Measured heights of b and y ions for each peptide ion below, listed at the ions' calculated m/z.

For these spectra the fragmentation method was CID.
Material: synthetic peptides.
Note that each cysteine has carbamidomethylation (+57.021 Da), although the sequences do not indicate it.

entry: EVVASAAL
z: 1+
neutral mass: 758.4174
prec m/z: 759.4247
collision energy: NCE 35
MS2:
328.187|2 (b3)
361.208|3 (y4)
399.224|7 (b4)
432.245|7 (y5)
486.256|7 (b5)
531.314|9 (y6)
557.293|41 (b6)
628.330|100 (b7)

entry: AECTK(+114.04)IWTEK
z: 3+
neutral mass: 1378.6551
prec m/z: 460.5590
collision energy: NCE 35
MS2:
147.113|3 (y1)
189.105|2 (y3^2)
201.087|17 (b2)
276.155|3 (y2)
282.145|11 (y4^2)
338.687|17 (y5^2)
352.655|24 (b5^2)
361.118|8 (b3)
377.203|37 (y3)
409.197|24 (b6^2)
502.237|9 (b7^2)
510.280|15 (y7^2)
552.761|3 (b8^2)
563.282|94 (y4)
590.295|100 (y8^2)
617.282|10 (b9^2)
654.816|6 (y9^2)
676.366|40 (y5)
704.303|15 (b5)
817.387|7 (b6)

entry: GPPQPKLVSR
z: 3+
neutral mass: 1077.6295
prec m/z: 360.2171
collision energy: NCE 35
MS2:
155.081|7 (b2)
462.785|100 (y8^2)
699.451|2 (y6)